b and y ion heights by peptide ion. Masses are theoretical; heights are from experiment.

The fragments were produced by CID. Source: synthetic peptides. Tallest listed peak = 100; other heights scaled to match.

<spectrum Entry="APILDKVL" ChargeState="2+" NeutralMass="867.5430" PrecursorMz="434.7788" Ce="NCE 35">
<peak_mz>132.1019 169.0972 231.1703 282.1812 350.7338 359.2653 369.2314 395.2653 399.2602 474.2922 510.2922 587.3763 638.3872 700.4603 737.4556 797.5131</peak_mz>
<h>6 15 5 15 17 4 8 12 100 30 4 47 11 39 39 2</h>
<assignment>"y1" "b2" "y2" "b3" "y6++" "y3" "b7++" "b4" "y7++" "y4" "b5" "y5" "b6" "y6" "b7" "y7"</assignment>
</spectrum>

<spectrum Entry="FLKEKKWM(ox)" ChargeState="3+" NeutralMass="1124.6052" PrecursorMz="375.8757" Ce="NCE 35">
<peak_mz>166.0532 195.1310 240.6174 259.6523 261.1598 304.6649 323.6998 352.1326 369.1862 387.7473 389.2547 433.2336 480.2275 489.7757 518.2973 608.3225 737.3651</peak_mz>
<h>37 1 3 3 19 16 5 9 3 4 5 99 91 100 8 3 5</h>
<assignment>"y1" "b3++" "y3++" "b4++" "b2" "y4++" "b5++" "y2" "y5++" "b6++" "b3" "y6++" "y3" "y7++" "b4" "y4" "y5"</assignment>
</spectrum>

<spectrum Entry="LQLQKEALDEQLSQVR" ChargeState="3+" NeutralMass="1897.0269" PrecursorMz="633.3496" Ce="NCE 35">
<peak_mz>242.1499 245.1426 274.1874 355.2340 365.7140 370.7187 402.2459 406.2372 430.2352 462.7793 483.2926 487.7487 489.2780 520.2928 544.2908 584.8140 602.3621 611.3875 648.8433 705.3854 708.3781 730.4206 740.4301 748.9014 772.4073 811.4672 812.9307 828.9494 859.4632 862.4649 892.9787 924.5513 974.4902 1039.5782 1168.6208 1296.6794</peak_mz>
<h>13 2 30 5 3 1 26 3 3 5 7 5 100 17 4 21 48 3 51 98 5 21 10 25 12 10 76 81 9 58 2 14 11 7 5 2</h>
<assignment>"b2" "y4++" "y2" "b3" "y6++" "b6++" "y3" "b7++" "y7++" "b8++" "b4" "y8++" "y4" "b9++" "y9++" "b10++" "y5" "b5" "b11++" "b12++" "y12++" "y6" "b6" "b13++" "y13++" "b7" "b14++" "y14++" "y7" "b15++" "y15++" "b8" "y8" "b9" "b10" "b11"</assignment>
</spectrum>

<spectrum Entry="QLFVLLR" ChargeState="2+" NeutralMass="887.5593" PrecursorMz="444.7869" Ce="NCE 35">
<peak_mz>175.1190 242.1499 250.6814 288.2030 324.2156 389.2183 401.2871 488.2867 500.3555 601.3708 647.4239 714.4549 760.5080</peak_mz>
<h>11 11 1 34 16 6 100 2 21 1 27 1 1</h>
<assignment>"y1" "b2" "y4++" "y2" "y5++" "b3" "y3" "b4" "y4" "b5" "y5" "b6" "y6"</assignment>
</spectrum>

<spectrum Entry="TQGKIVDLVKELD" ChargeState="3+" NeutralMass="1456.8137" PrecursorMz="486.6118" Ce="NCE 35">
<peak_mz>230.1135 247.1288 302.1711 314.1949 358.7131 371.7083 376.1714 415.2299 416.2266 428.2504 465.7608 477.7846 504.2664 522.3028 528.3140 541.8320 586.3503 603.3348 606.3533 614.8610 627.3824 662.8954 678.8903 716.4189 742.4094 831.4458 855.4935 930.5142 954.5618 1043.5983</peak_mz>
<h>19 2 5 7 7 15 2 5 6 13 8 23 25 2 4 2 3 37 13 100 9 40 10 12 8 13 5 2 3 1</h>
<assignment>"b2" "y2" "y5++" "b6++" "y6++" "b7++" "y3" "b4" "y7++" "b8++" "y8++" "b9++" "y4" "y9++" "b5" "b10++" "y10++" "y5" "b11++" "y11++" "b6" "b12++" "y12++" "y6" "b7" "y7" "b8" "y8" "b9" "y9"</assignment>
</spectrum>

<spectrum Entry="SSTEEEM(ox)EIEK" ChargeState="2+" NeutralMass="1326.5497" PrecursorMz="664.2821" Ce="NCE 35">
<peak_mz>276.1190 389.2395 405.1616 462.2050 518.2820 534.2042 577.2501 620.7661 794.3600 810.2822 923.4026 939.3248 1052.4088 1153.4929 1181.4514</peak_mz>
<h>19 16 8 2 20 10 100 9 48 7 71 11 51 16 28</h>
<assignment>"b3" "y3" "b4" "y7++" "y4" "b5" "y9++" "y10++" "y6" "b7" "y7" "b8" "b9" "y9" "b10"</assignment>
</spectrum>

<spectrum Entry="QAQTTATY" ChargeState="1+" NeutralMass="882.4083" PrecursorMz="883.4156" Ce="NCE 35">
<peak_mz>283.1288 328.1616 354.1660 429.2092 455.2137 530.2569 556.2613 601.2940 684.3199 702.3417 755.3570</peak_mz>
<h>4 10 4 12 13 22 19 66 100 66 3</h>
<assignment>"y2" "b3" "y3" "b4" "y4" "b5" "y5" "b6" "y6" "b7" "y7"</assignment>
</spectrum>